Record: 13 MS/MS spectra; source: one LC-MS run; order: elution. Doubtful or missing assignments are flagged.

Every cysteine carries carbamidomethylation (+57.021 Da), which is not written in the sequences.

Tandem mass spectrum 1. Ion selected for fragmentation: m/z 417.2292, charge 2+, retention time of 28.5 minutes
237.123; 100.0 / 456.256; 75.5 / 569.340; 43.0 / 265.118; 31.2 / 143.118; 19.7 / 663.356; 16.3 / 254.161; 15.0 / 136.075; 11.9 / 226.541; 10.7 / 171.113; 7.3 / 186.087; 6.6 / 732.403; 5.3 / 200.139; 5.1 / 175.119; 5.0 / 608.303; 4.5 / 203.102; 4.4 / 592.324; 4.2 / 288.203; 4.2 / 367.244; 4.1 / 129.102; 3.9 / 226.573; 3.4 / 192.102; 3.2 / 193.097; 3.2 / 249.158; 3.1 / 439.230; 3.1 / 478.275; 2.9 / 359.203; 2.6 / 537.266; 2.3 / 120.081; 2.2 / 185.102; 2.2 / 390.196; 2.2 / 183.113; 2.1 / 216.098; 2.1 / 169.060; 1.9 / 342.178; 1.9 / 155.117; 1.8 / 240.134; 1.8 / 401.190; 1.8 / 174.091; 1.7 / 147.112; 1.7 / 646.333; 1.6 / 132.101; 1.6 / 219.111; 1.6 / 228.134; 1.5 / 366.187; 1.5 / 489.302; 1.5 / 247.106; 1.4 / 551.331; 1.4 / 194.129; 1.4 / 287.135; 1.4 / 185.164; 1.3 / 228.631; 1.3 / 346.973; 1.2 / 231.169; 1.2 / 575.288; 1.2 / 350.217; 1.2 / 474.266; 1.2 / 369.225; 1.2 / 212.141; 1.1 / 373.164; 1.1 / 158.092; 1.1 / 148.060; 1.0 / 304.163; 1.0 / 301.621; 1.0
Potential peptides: {"TYIPRPS": 0.99}
Mods: none
Error: -0.5 ppm
Intensity explained: 66%
Cleavages seen: 5 of 6
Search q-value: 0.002
Source protein: Beta-glucosidase/6-phospho-beta-glucosidase/beta-galactosidase (Ferpe_1843, H9UEF1)
Position in protein: 432-438
Residues whose order the peaks leave open: P6-S7
Annotation:
- y2+, 203.10
- y3+, 359.20
- y4+, 456.26
- y4++, 228.63
- y5+, 569.34
- y6+, 732.40
- b2+, 265.12
- y3-NH3+, 342.18
- y4-NH3+, 439.23
- y5-H2O+, 551.33
- b2-H2O+, 247.11
- a2+, 237.12
- int(PR), 254.16
- int(IPR), 367.24
- Imm-Y, 136.08

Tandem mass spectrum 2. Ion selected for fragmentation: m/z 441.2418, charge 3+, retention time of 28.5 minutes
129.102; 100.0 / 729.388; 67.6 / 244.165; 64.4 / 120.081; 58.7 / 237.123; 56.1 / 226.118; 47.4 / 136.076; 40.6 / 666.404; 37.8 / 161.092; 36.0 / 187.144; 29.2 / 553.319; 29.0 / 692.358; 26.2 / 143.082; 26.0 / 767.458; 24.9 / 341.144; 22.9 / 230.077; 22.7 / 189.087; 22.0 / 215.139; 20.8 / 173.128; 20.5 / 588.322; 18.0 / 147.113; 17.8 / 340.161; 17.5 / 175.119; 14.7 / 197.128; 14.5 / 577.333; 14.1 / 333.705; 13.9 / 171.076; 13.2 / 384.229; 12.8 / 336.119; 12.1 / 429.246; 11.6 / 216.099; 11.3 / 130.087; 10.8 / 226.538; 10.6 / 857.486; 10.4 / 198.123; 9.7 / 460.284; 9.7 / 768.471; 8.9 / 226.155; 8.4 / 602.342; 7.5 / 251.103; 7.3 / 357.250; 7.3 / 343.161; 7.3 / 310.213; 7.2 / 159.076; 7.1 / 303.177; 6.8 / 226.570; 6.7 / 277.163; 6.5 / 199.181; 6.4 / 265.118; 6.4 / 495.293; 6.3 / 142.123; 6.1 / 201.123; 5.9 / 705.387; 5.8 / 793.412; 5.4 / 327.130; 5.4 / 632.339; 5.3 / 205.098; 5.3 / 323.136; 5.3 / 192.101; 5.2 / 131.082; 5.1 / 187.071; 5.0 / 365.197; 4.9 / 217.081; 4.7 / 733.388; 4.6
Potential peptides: {"TYTVKPGDTLAR": 0.80}
Annotation:
- y1+, 175.12
- y4+, 460.28
- y6+, 632.34
- y7+, 729.39
- y7++, 365.20
- y8+, 857.49
- y8++, 429.25
- b2+, 265.12
- a2+, 237.12
- Imm-Y, 136.08

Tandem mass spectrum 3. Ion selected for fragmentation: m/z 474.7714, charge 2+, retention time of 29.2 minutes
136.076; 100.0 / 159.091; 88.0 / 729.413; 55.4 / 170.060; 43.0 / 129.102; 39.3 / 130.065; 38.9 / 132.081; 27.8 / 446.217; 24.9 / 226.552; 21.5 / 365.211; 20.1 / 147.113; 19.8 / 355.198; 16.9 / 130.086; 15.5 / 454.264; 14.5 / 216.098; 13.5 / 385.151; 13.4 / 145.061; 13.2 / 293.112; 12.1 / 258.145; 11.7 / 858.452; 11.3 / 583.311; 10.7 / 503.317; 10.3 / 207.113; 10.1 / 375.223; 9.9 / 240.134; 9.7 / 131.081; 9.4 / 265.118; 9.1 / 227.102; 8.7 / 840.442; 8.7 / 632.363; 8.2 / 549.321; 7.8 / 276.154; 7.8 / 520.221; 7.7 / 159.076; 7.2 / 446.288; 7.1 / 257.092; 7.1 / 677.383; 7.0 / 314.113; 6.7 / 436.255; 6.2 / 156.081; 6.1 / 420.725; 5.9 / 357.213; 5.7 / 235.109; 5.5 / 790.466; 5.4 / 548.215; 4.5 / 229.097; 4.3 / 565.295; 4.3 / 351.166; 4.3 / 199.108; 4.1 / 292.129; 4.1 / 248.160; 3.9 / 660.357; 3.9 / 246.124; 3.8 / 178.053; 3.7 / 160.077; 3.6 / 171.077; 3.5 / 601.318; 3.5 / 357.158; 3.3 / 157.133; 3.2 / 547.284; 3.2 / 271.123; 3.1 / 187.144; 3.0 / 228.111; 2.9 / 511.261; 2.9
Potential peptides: {"SALQSITTK": 0.75}
Annotation:
- y1+, 147.11
- y2+, 248.16
- y5+, 549.32
- y6+, 677.38
- y7+, 790.47
- b2+, 159.08
- y1-H2O+, 129.10
- y1-NH3+, 130.09
- y6-NH3+, 660.36
- b6-NH3+, 583.31
- a2+, 131.08

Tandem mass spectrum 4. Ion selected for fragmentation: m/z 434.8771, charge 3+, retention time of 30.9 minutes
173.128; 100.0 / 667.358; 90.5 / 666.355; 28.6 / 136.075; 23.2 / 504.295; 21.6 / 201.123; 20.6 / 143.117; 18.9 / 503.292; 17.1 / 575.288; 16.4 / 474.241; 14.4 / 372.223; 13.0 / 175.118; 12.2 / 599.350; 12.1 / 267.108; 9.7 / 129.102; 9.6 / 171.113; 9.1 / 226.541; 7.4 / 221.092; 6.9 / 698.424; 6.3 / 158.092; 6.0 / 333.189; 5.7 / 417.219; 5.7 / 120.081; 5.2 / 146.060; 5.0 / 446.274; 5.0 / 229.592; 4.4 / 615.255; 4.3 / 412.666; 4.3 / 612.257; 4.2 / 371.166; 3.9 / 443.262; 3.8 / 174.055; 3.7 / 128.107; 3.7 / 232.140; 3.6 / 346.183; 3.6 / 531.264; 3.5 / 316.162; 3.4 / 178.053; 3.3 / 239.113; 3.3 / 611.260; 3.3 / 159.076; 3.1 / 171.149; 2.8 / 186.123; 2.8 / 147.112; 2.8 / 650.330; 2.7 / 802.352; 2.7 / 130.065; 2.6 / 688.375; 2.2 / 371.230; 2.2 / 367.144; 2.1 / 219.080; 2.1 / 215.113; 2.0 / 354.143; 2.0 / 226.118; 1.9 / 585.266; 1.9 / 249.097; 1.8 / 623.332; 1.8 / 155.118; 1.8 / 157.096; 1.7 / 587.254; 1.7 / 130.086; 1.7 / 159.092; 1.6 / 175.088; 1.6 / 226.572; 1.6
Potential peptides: {"HESW[Trp->Kynurenin]ALTGANGR": 0.85}
Mods: oxidation to kynurenine on W4
Error: -1.4 ppm
Intensity explained: 16%
Cleavages seen: 9 of 11
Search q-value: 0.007
Source protein: 2-oxoacid:ferredoxin oxidoreductase, alpha subunit (Ferpe_0349, H9UAE7)
Position in protein: 194-205
Residues whose order the peaks leave open: H1-E2, W4-A5
Annotation:
- y1+, 175.12
- y2+, 232.14
- y3+, 346.18
- y4+, 417.22
- y5+, 474.24
- y6+, 575.29
- y7+, 688.38
- b2+, 267.11
- b3+, 354.14
- b5+, 615.26
- y1-NH3+, 158.09
- y2-NH3+, 215.11
- b2-H2O+, 249.10
- a2+, 239.11
- a5+, 587.25
- Imm-W, 159.09

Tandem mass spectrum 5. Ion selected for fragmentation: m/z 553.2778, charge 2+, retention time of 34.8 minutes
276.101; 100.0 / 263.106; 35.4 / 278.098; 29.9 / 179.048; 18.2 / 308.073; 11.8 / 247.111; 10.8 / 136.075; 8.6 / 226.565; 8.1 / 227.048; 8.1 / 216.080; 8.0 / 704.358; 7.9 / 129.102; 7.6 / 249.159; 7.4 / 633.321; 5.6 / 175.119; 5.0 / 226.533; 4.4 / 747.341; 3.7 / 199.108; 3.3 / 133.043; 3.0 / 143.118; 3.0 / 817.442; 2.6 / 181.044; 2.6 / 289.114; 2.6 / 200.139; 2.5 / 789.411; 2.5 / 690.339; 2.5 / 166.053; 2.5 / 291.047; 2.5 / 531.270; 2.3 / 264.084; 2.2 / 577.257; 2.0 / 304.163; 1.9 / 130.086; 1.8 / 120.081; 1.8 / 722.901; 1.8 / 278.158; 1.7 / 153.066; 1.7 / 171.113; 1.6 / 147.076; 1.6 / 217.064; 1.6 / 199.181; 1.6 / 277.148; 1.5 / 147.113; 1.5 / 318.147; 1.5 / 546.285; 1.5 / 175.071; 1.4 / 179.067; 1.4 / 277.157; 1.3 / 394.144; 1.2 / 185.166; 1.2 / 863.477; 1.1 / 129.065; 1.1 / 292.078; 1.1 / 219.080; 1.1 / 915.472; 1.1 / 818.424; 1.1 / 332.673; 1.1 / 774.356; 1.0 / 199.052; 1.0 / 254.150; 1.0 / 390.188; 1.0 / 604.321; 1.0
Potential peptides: {"SSNLASLEER": 0.90}
Mods: none
Error: -0.1 ppm
Intensity explained: 8%
Cleavages seen: 7 of 9
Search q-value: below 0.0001
Source protein: S-layer protein (Ferpe_1923, H9UEM9)
Position in protein: 327-336
Residues whose order the peaks leave open: L7-E8
Annotation:
- y1+, 175.12
- y2+, 304.16
- y4+, 546.29
- y5+, 633.32
- y6+, 704.36
- y7+, 817.44
- b2+, 175.07
- b3+, 289.11
- a2+, 147.08

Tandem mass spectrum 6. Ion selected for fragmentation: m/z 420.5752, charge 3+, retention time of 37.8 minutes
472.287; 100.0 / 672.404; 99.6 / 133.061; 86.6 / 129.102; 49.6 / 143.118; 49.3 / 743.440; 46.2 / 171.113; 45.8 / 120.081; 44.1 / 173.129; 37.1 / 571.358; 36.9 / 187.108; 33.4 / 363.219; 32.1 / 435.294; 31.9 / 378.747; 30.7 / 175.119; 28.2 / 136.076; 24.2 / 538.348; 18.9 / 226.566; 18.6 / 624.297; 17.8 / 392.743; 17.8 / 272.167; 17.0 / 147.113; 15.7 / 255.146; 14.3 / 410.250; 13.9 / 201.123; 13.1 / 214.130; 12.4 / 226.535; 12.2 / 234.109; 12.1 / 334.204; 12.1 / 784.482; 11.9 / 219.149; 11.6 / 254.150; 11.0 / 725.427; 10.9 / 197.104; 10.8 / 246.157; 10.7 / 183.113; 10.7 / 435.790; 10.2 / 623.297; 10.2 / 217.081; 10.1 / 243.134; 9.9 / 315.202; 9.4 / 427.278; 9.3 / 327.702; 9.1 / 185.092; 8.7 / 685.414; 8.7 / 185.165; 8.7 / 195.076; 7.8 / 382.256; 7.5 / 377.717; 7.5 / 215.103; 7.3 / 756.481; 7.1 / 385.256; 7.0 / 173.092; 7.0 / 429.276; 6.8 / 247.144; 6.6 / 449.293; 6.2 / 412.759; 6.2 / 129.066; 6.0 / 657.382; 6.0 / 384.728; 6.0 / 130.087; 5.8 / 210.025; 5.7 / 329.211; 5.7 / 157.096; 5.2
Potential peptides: {"GRPVKFVIETN": 0.99}
Mods: none
Error: +0.3 ppm
Intensity explained: 25%
Cleavages seen: 8 of 10
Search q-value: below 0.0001
Source protein: ABC-type dipeptide transport system, periplasmic component (Ferpe_1837, H9UEE5)
Position in protein: 399-409
Residues whose order the peaks leave open: G1-R2, P3-V4
Annotation:
- y1+, 133.06
- y2+, 234.11
- b2+, 214.13
- b4+, 410.25
- b5+, 538.35
- b6+, 685.41
- b7+, 784.48
- b7++, 392.74
- b8++, 449.29
- y2-NH3+, 217.08
- b2-NH3+, 197.10
- b6-H2O++, 334.20
- a4+, 382.26
- int(PVKFV), 571.36
- Imm-F, 120.08

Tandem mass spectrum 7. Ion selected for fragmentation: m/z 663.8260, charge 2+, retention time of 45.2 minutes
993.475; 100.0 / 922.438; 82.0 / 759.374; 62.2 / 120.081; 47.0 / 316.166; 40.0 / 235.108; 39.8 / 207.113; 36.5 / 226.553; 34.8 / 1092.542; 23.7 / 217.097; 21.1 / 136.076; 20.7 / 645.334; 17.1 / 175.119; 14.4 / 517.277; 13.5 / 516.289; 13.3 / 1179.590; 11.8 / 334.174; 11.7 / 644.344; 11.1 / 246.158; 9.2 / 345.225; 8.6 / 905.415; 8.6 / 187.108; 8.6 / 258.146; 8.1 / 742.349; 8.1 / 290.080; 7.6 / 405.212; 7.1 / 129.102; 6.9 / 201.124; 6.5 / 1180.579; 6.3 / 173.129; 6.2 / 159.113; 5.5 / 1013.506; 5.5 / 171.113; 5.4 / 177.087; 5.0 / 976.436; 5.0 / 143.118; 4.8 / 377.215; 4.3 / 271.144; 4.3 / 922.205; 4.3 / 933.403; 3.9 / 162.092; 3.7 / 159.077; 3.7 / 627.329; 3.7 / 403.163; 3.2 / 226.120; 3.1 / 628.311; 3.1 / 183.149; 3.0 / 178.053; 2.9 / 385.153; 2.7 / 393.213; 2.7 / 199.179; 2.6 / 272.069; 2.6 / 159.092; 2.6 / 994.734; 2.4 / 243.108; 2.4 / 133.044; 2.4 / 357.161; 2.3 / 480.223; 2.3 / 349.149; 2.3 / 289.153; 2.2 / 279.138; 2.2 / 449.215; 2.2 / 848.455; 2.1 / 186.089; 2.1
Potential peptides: {"FSVAYNQ[Deamidated]GNVAR": 0.50, "FSVAYNQGN[Deamidated]VAR": 0.45}
The fragments leave the site open.
Source protein: ABC-type dipeptide transport system, periplasmic component (Ferpe_0761, H9UBI5)
Position in protein: 442-453
Annotation, taking the likeliest candidate:
- y1+, 175.12
- y2+, 246.16
- y3+, 345.23
- y5+, 516.29
- y6+, 645.33
- y7+, 759.37
- y8+, 922.44
- y9+, 993.48
- y10+, 1092.54
- b2+, 235.11
- b3+, 334.17
- b4+, 405.21
- y6-NH3+, 628.31
- y7-NH3+, 742.35
- y8-NH3+, 905.42
- b2-H2O+, 217.10
- b3-H2O+, 316.17
- a2+, 207.11
- a4+, 377.22
- int(VA-CO), 143.12
- int(SV-CO), 159.11
- int(VA), 171.11
- int(SV), 187.11
- int(SVA), 258.15
- int(AYN), 349.15
- Imm-F, 120.08
- Imm-Y, 136.08

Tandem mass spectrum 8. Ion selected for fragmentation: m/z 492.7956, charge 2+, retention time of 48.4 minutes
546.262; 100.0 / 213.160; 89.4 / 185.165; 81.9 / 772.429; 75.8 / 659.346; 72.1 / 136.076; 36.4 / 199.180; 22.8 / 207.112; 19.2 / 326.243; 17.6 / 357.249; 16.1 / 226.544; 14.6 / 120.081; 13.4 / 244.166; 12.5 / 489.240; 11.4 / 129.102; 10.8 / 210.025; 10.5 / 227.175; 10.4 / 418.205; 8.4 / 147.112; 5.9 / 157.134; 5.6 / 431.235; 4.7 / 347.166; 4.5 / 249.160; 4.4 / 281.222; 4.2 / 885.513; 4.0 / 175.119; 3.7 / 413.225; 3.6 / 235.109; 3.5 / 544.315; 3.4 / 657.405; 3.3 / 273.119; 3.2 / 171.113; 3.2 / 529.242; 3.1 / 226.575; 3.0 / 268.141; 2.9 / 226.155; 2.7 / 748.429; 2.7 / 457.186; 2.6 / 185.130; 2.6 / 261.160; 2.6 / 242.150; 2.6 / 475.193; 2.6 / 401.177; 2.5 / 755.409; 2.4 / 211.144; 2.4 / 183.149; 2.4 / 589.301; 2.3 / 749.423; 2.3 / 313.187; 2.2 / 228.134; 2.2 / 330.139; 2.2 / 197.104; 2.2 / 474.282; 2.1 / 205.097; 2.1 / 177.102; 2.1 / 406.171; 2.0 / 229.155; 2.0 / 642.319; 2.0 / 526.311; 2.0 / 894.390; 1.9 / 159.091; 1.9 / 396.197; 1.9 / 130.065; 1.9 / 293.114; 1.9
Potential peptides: {"VIILGAAGRD": 0.99}
Mods: none
Error: +0.3 ppm
Intensity explained: 69%
Cleavages seen: 7 of 9
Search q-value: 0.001
Source protein: GTPase (Ferpe_0985, H9UC52)
Position in protein: 8-17
Residues whose order the peaks leave open: G8-D10
Annotation:
- y3+, 347.17
- y4+, 418.21
- y5+, 489.24
- y6+, 546.26
- y7+, 659.35
- y8+, 772.43
- y9+, 885.51
- b2+, 213.16
- b3+, 326.24
- y2-NH3+, 273.12
- y3-NH3+, 330.14
- y4-NH3+, 401.18
- y7-NH3+, 642.32
- y8-NH3+, 755.41
- a2+, 185.17
- int(LG), 171.11
- int(II-CO), 199.18
- int(II), 227.18
- int(LGA), 242.15
- int(LGAA), 313.19

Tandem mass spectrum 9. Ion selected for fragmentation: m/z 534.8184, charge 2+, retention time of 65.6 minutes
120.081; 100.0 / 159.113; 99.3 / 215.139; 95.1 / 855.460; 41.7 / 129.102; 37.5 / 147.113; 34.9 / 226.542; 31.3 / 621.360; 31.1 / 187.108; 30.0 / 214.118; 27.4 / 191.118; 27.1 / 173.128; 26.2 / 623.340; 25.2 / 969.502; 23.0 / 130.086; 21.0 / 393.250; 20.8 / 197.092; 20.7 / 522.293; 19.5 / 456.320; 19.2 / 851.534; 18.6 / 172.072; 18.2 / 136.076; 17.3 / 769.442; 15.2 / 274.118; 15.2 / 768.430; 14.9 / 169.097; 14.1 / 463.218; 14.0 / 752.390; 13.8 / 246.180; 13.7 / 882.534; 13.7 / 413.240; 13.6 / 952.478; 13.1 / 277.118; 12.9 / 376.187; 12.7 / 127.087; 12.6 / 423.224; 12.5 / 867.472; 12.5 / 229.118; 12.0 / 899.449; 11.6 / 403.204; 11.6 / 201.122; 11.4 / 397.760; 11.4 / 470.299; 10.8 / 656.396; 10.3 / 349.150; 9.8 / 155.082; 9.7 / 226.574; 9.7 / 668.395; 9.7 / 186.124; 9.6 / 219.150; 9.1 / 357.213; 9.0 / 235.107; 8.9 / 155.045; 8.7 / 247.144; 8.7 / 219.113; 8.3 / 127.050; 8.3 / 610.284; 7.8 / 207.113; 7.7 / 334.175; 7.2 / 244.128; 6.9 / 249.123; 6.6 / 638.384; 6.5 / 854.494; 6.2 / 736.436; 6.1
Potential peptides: {"SVIDKLPTPV": 0.60}
Annotation:
- y2+, 215.14
- y4+, 413.24
- y7+, 769.44
- y8+, 882.53
- b2+, 187.11
- b6+, 656.40
- b8+, 854.49
- b2-H2O+, 169.10
- b6-H2O+, 638.38
- b7-NH3+, 736.44
- a2+, 159.11
- int(IDK), 357.21
- int(IDKL), 470.30

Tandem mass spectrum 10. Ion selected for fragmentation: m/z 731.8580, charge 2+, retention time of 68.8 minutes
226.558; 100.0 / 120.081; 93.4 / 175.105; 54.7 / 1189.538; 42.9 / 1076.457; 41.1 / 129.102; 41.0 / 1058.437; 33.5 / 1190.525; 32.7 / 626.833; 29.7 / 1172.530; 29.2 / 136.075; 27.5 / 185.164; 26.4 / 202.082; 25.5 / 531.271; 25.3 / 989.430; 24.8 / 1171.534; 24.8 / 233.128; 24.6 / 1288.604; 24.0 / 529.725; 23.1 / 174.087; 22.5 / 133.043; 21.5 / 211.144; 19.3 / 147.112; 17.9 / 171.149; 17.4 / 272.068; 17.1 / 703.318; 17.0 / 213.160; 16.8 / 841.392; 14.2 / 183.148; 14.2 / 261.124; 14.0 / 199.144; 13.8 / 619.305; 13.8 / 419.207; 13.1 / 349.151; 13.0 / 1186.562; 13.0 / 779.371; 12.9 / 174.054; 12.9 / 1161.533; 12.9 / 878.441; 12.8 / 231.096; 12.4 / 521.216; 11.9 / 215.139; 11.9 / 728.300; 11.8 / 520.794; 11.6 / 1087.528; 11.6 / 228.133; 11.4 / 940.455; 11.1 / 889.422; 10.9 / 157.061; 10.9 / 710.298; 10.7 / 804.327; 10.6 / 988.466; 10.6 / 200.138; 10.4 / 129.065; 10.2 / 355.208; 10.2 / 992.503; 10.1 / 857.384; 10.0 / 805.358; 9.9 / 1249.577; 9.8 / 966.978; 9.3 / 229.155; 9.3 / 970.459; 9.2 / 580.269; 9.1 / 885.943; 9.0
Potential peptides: {"NSFGFGGHNASLVVG": 0.99}
Mods: none
Error: +0.9 ppm
Intensity explained: 35%
Cleavages seen: 6 of 14
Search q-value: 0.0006
Source protein: 3-oxoacyl-[acyl-carrier-protein] synthase 2 (Ferpe_0891, H9UBW0)
Position in protein: 394-408
Residues whose order the peaks leave open: N1-S2, G4-A10, V14-G15
Annotation:
- y2+, 175.11
- b2+, 202.08
- b3+, 349.15
- b10+, 989.43
- b11+, 1076.46
- b12+, 1189.54
- b13+, 1288.60
- b11-H2O+, 1058.44
- b11-H2O++, 529.73
- b12-H2O+, 1171.53
- a2+, 174.09
- Imm-F, 120.08
- b12-H2O+ M+1, 1172.53

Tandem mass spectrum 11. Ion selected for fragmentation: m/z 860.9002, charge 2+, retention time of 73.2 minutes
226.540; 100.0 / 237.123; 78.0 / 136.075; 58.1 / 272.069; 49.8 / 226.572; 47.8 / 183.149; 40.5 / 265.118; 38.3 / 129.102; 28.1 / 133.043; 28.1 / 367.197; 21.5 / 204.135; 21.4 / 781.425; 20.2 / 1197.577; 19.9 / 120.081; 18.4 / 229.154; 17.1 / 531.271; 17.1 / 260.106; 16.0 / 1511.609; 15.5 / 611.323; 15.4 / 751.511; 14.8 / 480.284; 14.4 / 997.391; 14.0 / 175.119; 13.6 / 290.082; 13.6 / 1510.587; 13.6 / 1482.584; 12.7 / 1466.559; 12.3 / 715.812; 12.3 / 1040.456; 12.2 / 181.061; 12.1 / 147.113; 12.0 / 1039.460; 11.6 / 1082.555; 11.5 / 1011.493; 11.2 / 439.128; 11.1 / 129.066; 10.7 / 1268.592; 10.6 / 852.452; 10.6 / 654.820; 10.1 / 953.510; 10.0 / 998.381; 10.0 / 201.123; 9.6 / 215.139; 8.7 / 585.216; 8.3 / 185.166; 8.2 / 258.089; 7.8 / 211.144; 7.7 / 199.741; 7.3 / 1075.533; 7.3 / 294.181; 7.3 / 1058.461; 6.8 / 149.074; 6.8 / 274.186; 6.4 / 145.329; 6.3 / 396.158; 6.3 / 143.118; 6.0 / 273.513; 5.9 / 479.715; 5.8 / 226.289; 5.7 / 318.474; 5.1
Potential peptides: {"TYMQDETAGIMLYGK": 0.99}
Mods: none
Error: +0.6 ppm
Intensity explained: 37%
Cleavages seen: 13 of 14
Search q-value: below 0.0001
Source protein: Nucleotide-binding protein (Ferpe_2002, H9UEV7)
Position in protein: 54-68
Residues whose order the peaks leave open: T1-Y2
Annotation:
- y1+, 147.11
- y2+, 204.14
- y3+, 367.20
- y4+, 480.28
- y5+, 611.32
- y7+, 781.43
- y8+, 852.45
- y9+, 953.51
- y10+, 1082.56
- y11+, 1197.58
- b2+, 265.12
- b3+, 396.16
- b9+, 997.39
- y1-H2O+, 129.10
- y12-NH3++, 654.82
- a2+, 237.12
- Imm-Y, 136.08

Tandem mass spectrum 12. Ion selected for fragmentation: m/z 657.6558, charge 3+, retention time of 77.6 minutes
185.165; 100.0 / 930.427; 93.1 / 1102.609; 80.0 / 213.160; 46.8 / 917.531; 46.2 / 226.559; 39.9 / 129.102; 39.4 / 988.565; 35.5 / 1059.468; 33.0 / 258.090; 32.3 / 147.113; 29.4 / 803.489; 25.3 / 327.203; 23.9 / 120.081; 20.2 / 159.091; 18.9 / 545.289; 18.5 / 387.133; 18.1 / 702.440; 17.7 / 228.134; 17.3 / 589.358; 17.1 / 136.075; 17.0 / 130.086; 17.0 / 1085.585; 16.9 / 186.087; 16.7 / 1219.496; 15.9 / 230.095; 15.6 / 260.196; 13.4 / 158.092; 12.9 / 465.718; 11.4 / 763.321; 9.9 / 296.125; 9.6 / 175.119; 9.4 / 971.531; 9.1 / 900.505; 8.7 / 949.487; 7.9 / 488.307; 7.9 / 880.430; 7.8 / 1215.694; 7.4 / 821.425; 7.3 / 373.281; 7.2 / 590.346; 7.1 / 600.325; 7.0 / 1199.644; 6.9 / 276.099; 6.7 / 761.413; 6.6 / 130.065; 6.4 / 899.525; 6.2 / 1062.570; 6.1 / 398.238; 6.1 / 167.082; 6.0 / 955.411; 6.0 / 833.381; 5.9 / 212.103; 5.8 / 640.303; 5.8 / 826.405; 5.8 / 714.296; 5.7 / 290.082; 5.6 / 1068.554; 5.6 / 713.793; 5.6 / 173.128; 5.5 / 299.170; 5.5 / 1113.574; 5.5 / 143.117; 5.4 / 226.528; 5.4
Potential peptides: {"NPGTDTWHIQFNQWVK": 0.90}
Mods: none
Error: +1.1 ppm
Intensity explained: 16%
Cleavages seen: 6 of 15
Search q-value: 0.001
Source protein: Beta-glucanase/beta-glucan synthetase (Ferpe_0450, H9UAP7)
Position in protein: 101-116
Residues whose order the peaks leave open: N1-P2, G3-W7, F11-V15
Annotation:
- y1+, 147.11
- y6+, 821.43
- y7+, 949.49
- y8+, 1062.57
- y9+, 1199.64
- y9++, 600.33
- y14++, 880.43
- b2+, 212.10
- y1-H2O+, 129.10
- y1-NH3+, 130.09
- b11-H2O++, 640.30
- Imm-F, 120.08
- Imm-W, 159.09

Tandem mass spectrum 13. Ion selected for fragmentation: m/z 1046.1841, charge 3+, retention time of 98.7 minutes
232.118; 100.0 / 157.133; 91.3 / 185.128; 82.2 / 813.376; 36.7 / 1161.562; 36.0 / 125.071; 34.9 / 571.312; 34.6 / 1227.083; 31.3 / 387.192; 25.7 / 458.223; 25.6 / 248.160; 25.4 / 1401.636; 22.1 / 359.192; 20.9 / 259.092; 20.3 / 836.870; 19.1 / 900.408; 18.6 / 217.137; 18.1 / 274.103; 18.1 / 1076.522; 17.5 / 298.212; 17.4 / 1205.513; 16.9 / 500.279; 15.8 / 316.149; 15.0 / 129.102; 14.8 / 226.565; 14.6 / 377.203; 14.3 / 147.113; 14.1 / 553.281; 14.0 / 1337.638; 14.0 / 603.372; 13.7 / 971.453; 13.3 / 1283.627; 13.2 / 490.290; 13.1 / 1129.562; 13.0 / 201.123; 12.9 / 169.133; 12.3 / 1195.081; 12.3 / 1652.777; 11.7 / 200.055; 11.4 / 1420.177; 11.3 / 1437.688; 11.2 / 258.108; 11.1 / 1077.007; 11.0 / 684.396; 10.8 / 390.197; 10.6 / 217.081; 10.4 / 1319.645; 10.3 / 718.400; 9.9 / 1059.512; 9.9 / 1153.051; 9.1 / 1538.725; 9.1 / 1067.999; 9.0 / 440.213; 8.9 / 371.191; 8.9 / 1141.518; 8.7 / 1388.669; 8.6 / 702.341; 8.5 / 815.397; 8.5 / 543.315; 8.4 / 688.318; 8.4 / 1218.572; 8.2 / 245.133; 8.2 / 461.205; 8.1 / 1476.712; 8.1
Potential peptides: {"AILSDAIMGIQEELNTSNNEM[Oxidation]KDLLETK": 0.99}
Mods: oxidation on M21
Error: -0.3 ppm
Intensity explained: 62%
Cleavages seen: 16 of 27
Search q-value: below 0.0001
Source protein: S-layer protein (Ferpe_1923, H9UEM9)
Position in protein: 224-251
Residues whose order the peaks leave open: A1-I2, S4-D5, G9-I10, Q11-L14, S17-K22
Annotation:
- y1+, 147.11
- y2+, 248.16
- y3+, 377.20
- y4+, 490.29
- y5+, 603.37
- y6+, 718.40
- y12+, 1437.69
- y13+, 1538.73
- y14+, 1652.78
- y18++, 1076.52
- y20++, 1161.56
- y21++, 1227.08
- y22++, 1283.63
- y25++, 1420.18
- y26++, 1476.71
- b2+, 185.13
- b3+, 298.21
- b5+, 500.28
- b6+, 571.31
- b7+, 684.40
- y1-H2O+, 129.10
- y3-H2O+, 359.19
- y9-NH3++, 553.28
- y18-NH3++, 1068.00
- y20-CH4SO++, 1129.56
- y20-NH3++, 1153.05
- y21-CH4SO++, 1195.08
- y21-NH3++, 1218.57
- a2+, 157.13
- a6+, 543.32
- int(LS), 201.12
- int(IM-CO), 217.14
- int(IM), 245.13
- int(QE), 258.11
- int(EE), 259.09
- int(SDA), 274.10
- int(LSD), 316.15
- int(IQE), 371.19
- int(ELNT), 458.22

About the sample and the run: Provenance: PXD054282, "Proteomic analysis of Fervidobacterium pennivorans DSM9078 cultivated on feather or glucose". The sample material stems from Fervidobacterium pennivorans DSM 9078. Recorded for this sample: strain: DSM 9078; genome: CP003260. Proteins were cut into peptides with trypsin. MS/MS acquired on Orbitrap Exploris 480.